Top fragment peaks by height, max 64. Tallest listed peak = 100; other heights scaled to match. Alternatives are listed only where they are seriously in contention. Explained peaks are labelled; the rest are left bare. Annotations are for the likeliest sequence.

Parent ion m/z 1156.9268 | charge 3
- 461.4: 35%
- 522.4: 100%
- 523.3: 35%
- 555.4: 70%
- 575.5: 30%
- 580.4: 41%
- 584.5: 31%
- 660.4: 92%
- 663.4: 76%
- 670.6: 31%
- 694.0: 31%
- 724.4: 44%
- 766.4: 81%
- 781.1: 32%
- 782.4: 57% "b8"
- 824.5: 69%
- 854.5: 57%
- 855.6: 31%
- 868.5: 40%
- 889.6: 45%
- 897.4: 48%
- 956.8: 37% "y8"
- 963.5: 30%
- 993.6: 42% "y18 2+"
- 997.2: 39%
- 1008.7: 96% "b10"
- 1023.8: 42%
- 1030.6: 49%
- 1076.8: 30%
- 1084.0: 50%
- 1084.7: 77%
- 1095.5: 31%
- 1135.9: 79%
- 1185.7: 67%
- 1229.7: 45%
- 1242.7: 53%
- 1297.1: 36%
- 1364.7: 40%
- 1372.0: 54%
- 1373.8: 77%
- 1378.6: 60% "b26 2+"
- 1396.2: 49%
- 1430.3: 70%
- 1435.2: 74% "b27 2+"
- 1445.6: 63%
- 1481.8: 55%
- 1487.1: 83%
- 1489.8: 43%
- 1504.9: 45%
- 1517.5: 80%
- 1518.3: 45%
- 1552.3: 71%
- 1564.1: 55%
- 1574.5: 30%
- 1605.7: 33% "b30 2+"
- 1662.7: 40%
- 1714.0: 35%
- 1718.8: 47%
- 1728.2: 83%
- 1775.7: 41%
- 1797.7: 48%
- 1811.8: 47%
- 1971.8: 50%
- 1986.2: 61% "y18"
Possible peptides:
- ALANDPTVLLC[Carbamidomethyl]DEATSALDPQTTDEILDLLLK | about even
Measured neutral mass: 3467.759 Da

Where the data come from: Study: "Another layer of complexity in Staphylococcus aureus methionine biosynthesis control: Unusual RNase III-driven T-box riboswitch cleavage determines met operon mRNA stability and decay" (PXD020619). The sample under study is from Staphylococcus aureus subsp. aureus str. Newman. The sample: strain: Newman; material: cells; medium: chemically defined medium without methionine; treatment: methionine addition after methionine deprivation; dose: 10 mM methionine. Digestion enzyme: trypsin. Fragments were measured at unit resolution, so match them within 0.5 m/z.